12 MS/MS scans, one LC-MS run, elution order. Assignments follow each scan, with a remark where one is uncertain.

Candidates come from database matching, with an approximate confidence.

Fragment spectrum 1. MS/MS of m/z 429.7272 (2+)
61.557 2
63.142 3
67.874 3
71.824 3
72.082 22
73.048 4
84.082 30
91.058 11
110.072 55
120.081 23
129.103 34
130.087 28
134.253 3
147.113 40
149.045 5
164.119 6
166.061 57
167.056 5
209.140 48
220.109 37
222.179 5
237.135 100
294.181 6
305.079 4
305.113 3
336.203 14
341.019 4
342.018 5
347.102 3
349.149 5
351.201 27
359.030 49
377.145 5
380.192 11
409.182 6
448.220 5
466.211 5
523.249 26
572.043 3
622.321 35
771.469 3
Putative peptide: VHVGDGFK [confident]
PTMs: none
Backbone bonds with an ion: 6 of 7
Source protein: PABS domain-containing protein (SMACR_06606, A0A8S8ZQ55)
Residues: 144-151
Marked peaks: 72.082 Imm-V | 84.082 Imm-K-NH3 | 110.072 Imm-H | 120.081 Imm-F | 129.103 y1-H2O | 130.087 y1-NH3 | 147.113 y1 | 209.140 a2 | 237.135 b2 | 294.181 y2 | 336.203 b3 | 351.201 y3 | 377.145 internal-GDGF | 380.192 y7 2+ | 409.182 internal-HVGD | 448.220 y4-H2O | 523.249 y5 | 622.321 y6

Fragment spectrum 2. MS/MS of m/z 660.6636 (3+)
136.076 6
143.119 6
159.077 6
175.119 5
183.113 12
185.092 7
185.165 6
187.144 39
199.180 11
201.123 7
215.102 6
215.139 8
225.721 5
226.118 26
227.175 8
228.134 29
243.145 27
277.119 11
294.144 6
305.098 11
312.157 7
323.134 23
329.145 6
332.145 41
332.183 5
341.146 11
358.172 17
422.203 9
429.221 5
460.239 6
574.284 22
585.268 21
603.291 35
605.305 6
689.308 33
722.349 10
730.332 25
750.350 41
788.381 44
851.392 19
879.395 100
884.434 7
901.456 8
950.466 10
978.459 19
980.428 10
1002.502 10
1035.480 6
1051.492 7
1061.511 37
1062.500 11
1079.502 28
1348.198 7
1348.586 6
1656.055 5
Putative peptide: RTGNSSFEVTLVDNKPSE [confident]
PTMs: none
Backbone bonds with an ion: 11 of 17
Source protein: APP protein (app, Q50JB7)
Residues: 191-208
Marked peaks: 159.077 internal-TG | 183.113 internal-VT-H2O | 185.092 internal-PS | 187.144 internal-TL-CO | 201.123 internal-VT | 215.102 internal-VD | 215.139 internal-TL | 243.145 internal-NK | 277.119 internal-FE | 329.145 internal-VDN | 332.145 y3 | 358.172 internal-DNK | 429.221 b4 | 460.239 y4 | 574.284 y5 | 585.268 b6-H2O | 603.291 b6 | 689.308 y6 | 750.350 b7 | 788.381 y7 | 879.395 b8 | 884.434 y8-NH3 | 901.456 y8 | 950.466 a9 | 978.459 b9 | 1002.502 y9 | 1061.511 b10-H2O | 1062.500 b10-NH3 | 1079.502 b10

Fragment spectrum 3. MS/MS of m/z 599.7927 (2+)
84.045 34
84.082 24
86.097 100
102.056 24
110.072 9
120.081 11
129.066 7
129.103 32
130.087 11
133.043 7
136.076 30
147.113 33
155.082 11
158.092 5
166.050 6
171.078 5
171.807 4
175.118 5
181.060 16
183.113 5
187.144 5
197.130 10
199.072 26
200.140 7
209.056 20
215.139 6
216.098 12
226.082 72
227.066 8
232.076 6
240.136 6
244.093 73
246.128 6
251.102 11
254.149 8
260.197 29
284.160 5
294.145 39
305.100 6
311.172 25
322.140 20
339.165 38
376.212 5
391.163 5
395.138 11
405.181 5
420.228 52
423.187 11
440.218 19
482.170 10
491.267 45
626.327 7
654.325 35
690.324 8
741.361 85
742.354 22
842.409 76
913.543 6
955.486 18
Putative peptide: ENLTSYAC[Carbamidomethyl]LK [confident]
PTMs: carbamidomethylation on C8
Backbone bonds with an ion: 8 of 9
Source protein: CENP-V/GFA domain-containing protein (SMACR_01804, A0A8S9A3H4)
Residues: 222-231
Marked peaks: 84.045 Imm-E-H2O | 84.082 Imm-K-NH3 | 86.097 Imm-L/I | 102.056 a1 | 129.103 y1-H2O | 130.087 y1-NH3 | 133.043 Imm-C(cam) | 136.076 Imm-Y | 147.113 y1 | 187.144 internal-LT-CO | 197.130 internal-LT-H2O | 215.139 internal-LT | 216.098 a2 | 226.082 b2-H2O | 227.066 b2-NH3 | 232.076 internal-AC[Carbamidomethyl] | 244.093 b2 | 251.102 internal-SY | 260.197 y2 | 322.140 internal-SYA | 339.165 b3-H2O | 395.138 internal-YAC[Carbamidomethyl] | 420.228 y3 | 423.187 internal-TSYA | 440.218 b4-H2O | 482.170 internal-SYAC[Carbamidomethyl] | 491.267 y4 | 654.325 y5 | 741.361 y6 | 842.409 y7 | 955.486 y8

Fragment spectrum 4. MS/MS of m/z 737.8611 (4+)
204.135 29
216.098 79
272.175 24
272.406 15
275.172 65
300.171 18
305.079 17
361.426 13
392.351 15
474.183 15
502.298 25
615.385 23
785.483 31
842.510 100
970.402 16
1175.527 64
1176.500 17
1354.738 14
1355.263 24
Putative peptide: SQGTSQTSSSHTQTQESSSGLGGLLNIAGK [tentative]
Marked peaks: 204.135 y2 | 216.098 b2 | 275.172 y3 | 502.298 y5 | 615.385 y6 | 785.483 y8 | 842.510 y9

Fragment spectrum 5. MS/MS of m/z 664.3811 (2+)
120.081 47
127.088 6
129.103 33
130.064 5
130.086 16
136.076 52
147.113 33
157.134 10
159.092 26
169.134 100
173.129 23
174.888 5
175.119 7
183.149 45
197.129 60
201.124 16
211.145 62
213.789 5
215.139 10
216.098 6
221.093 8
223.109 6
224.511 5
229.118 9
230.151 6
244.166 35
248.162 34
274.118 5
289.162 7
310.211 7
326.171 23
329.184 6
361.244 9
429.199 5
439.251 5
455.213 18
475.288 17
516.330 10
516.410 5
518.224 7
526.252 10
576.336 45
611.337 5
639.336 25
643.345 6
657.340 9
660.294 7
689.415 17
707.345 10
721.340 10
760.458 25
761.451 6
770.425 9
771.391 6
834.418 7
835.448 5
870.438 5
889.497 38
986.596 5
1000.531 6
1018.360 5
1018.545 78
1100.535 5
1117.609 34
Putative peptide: LPVEEAITNITK [confident]
PTMs: none
Backbone bonds with an ion: 10 of 11
Source protein: TIM-barrel domain-containing protein (SMACR_01552, A0A8S9A5B7)
Residues: 261-272
Marked peaks: 129.103 y1-H2O | 130.086 y1-NH3 | 147.113 y1 | 169.134 internal-PV-CO | 183.149 a2 | 197.129 internal-PV | 201.124 internal-VE-CO | 211.145 b2 | 215.139 internal-IT | 216.098 internal-TN | 229.118 internal-VE | 230.151 y2-H2O | 248.162 y2 | 310.211 b3 | 326.171 internal-PVE | 329.184 internal-ITN | 361.244 y3 | 429.199 internal-VEEA | 439.251 b4 | 455.213 internal-PVEE | 475.288 y4 | 526.252 internal-PVEEA | 576.336 y5 | 611.337 a6 | 639.336 b6 | 689.415 y6 | 760.458 y7 | 835.448 b8-H2O | 889.497 y8 | 1000.531 y9-H2O | 1018.545 y9 | 1117.609 y10

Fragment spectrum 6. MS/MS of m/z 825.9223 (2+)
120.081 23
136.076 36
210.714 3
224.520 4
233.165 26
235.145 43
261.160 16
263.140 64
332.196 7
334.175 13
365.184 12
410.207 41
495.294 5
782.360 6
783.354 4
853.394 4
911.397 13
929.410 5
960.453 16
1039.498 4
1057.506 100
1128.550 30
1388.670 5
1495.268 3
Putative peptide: YVFIAPPSEEELEK [fairly confident]
PTMs: none
Backbone bonds with an ion: 5 of 13
Source protein: guanylate kinase (SMACR_01050, A0A8S8ZW15)
Residues: 143-156
Marked peaks: 120.081 Imm-F | 136.076 Imm-Y | 233.165 internal-FI-CO | 235.145 a2 | 261.160 internal-FI | 263.140 b2 | 332.196 internal-FIA | 410.207 b3 | 960.453 y8 | 1039.498 y9-H2O | 1057.506 y9 | 1128.550 y10

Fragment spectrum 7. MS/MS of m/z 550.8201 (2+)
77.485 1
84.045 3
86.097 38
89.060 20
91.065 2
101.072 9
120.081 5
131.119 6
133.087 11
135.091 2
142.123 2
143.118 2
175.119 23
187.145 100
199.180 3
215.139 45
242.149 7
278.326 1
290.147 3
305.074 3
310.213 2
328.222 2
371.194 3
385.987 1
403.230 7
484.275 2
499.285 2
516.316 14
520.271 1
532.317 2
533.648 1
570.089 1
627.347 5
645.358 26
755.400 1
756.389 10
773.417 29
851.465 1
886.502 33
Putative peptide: TLLQELIDR [confident]
PTMs: none
Backbone bonds with an ion: 7 of 8
Source protein: Uncharacterized protein (SMACR_02799, A0A8S8ZVC2)
Residues: 107-115
Marked peaks: 84.045 Imm-E-H2O | 86.097 Imm-L/I | 101.072 Imm-Q | 175.119 y1 | 187.145 a2 | 215.139 b2 | 242.149 internal-LQ | 290.147 y2 | 310.213 b3-H2O | 328.222 b3 | 371.194 internal-LQE | 403.230 y3 | 484.275 internal-LLQE | 499.285 y4-NH3 | 516.316 y4 | 627.347 y5-H2O | 645.358 y5 | 755.400 y6-H2O | 756.389 y6-NH3 | 773.417 y6 | 886.502 y7

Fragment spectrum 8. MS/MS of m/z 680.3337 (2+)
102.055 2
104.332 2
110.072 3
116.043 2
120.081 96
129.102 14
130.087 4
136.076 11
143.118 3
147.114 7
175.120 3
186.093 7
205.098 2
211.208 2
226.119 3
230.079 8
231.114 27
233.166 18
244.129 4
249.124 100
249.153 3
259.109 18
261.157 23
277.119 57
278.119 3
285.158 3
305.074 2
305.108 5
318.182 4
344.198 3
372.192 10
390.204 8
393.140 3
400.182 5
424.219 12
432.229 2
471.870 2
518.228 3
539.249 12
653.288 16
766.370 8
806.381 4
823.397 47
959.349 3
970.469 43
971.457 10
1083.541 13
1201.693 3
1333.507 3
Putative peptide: EFLFGLNDYNK [confident]
PTMs: none
Backbone bonds with an ion: 9 of 10
Source protein: Uncharacterized protein (SMACR_07799, A0A8S8ZII8)
Residues: 201-211
Marked peaks: 102.055 a1 | 120.081 Imm-F | 129.102 y1-H2O | 130.087 y1-NH3 | 136.076 Imm-Y | 147.114 y1 | 205.098 internal-FG | 230.079 internal-ND | 244.129 y2-NH3 | 249.124 a2 | 259.109 b2-H2O | 261.157 y2 | 277.119 b2 | 285.158 internal-GLN | 318.182 internal-LFG | 372.192 b3-H2O | 390.204 b3 | 393.140 internal-NDY | 400.182 internal-GLND | 424.219 y3 | 432.229 internal-FGLN | 539.249 y4 | 653.288 y5 | 766.370 y6 | 806.381 y7-NH3 | 823.397 y7 | 970.469 y8 | 1083.541 y9

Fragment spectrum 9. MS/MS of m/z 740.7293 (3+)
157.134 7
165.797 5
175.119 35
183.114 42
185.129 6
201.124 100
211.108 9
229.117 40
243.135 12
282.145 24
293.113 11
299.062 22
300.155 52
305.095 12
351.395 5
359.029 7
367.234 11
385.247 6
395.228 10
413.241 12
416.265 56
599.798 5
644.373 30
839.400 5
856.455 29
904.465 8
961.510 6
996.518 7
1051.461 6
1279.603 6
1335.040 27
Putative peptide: EVALLEYIYNRPDIDQLR [fairly confident]
PTMs: none
Backbone bonds with an ion: 7 of 17
Source protein: catechol O-methyltransferase (SMACR_03043, A0A8S8ZNT0)
Residues: 27-44
Marked peaks: 157.134 internal-AL-CO | 175.119 y1 | 185.129 internal-AL | 201.124 a2 | 211.108 b2-H2O | 229.117 b2 | 243.135 internal-LE | 282.145 b3-H2O | 293.113 internal-EY | 300.155 b3 | 385.247 a4 | 395.228 b4-H2O | 413.241 b4 | 416.265 y3 | 644.373 y5 | 856.455 y7 | 904.465 y14 2+ | 996.518 y16 2+

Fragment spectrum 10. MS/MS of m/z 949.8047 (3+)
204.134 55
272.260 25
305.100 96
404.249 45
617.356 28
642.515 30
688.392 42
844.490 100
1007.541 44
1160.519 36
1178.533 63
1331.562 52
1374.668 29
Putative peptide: EFDQYRPLELTFGDEYGVANVSLGK [fairly confident]
PTMs: none
Backbone bonds with an ion: 7 of 24
Source protein: Exosome complex component RRP45 (SMACR_06484, A0A8S8ZQI9)
Residues: 30-54
Marked peaks: 204.134 y2 | 404.249 y4 | 617.356 y6 | 688.392 y7 | 844.490 y9 | 1007.541 y10 | 1160.519 b9-H2O | 1178.533 b9 | 1374.668 b11-H2O

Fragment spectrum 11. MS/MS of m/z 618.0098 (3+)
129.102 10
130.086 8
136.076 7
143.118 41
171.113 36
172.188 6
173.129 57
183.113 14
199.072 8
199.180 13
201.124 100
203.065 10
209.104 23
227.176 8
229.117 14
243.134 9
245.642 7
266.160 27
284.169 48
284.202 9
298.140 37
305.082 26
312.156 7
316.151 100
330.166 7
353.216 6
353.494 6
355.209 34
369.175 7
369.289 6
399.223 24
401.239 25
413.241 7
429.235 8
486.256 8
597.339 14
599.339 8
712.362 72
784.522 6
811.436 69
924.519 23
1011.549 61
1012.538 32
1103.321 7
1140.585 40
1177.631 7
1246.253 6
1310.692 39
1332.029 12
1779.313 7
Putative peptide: LSDILGLESLVDEIAHK [confident]
PTMs: none
Backbone bonds with an ion: 13 of 16
Source protein: Catechol dioxygenase (SMACR_00655, A0A8S8ZV27)
Residues: 78-94
Marked peaks: 129.102 y1-H2O | 130.086 y1-NH3 | 143.118 internal-LG-CO | 171.113 internal-LG | 173.129 a2 | 183.113 b2-H2O | 199.180 internal-IL-CO | 201.124 b2 | 203.065 internal-SD | 209.104 internal-AH | 227.176 internal-IL | 229.117 internal-DI | 243.134 internal-LE | 266.160 y2-H2O | 284.169 y2 | 298.140 b3-H2O | 312.156 internal-LES-H2O | 316.151 b3 | 330.166 internal-LES | 355.209 y3 | 399.223 internal-DILG | 401.239 a4 | 413.241 internal-LGLE | 429.235 b4 | 597.339 y5 | 599.339 b6 | 712.362 y6 | 811.436 y7 | 924.519 y8 | 1011.549 y9 | 1140.585 y10 | 1310.692 y12

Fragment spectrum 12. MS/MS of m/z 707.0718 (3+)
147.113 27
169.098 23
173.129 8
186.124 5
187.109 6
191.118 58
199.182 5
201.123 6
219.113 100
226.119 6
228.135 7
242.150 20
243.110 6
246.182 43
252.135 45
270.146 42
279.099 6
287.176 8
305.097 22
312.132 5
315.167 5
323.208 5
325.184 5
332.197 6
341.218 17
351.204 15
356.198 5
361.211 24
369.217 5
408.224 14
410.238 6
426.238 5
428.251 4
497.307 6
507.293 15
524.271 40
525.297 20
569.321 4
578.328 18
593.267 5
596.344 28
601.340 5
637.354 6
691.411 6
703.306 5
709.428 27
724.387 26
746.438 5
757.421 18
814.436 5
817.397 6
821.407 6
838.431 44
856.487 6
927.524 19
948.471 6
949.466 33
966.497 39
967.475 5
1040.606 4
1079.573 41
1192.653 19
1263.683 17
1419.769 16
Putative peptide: FAIPATVGVALLQNSIYDVK [fairly confident]
PTMs: none
Backbone bonds with an ion: 16 of 19
Source protein: Prohibitin (SMACR_05532, A0A8S9A1Q8)
Residues: 12-31
Marked peaks: 147.113 y1 | 169.098 internal-PA | 173.129 internal-TV-CO | 191.118 a2 | 201.123 internal-TV | 219.113 b2 | 228.135 internal-GVA | 242.150 internal-LQ | 243.110 internal-QN | 246.182 y2 | 252.135 internal-PAT-H2O | 270.146 internal-PAT | 279.099 internal-YD | 315.167 internal-NSI | 332.197 b3 | 341.218 internal-GVAL | 361.211 y3 | 524.271 y4 | 601.340 b6 | 637.354 y5 | 724.387 y6 | 757.421 b8 | 821.407 y7-NH3 | 838.431 y7 | 856.487 b9 | 927.524 b10 | 948.471 y8-H2O | 949.466 y8-NH3 | 966.497 y8 | 1040.606 b11 | 1079.573 y9 | 1192.653 y10 | 1263.683 y11 | 1419.769 y13

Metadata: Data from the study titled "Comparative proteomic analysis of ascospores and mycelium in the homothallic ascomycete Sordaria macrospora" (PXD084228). This one is from Sordaria macrospora. Mycelium (liquid SWG, 4 days) or ascospores (solid SWG, 9-12 days) ground in liquid nitrogen, lysed; 12% SDS-PAGE lanes cut into 6 slices, in-gel digestion, C18 STAGE tips; nanoLC C18 on Q Exactive HF, data-dependent top-10 HCD. Conditions of this sample: genotype: wild type; medium: SWG medium. For digestion, trypsin was used. Acquired on Q Exactive HF with HCD.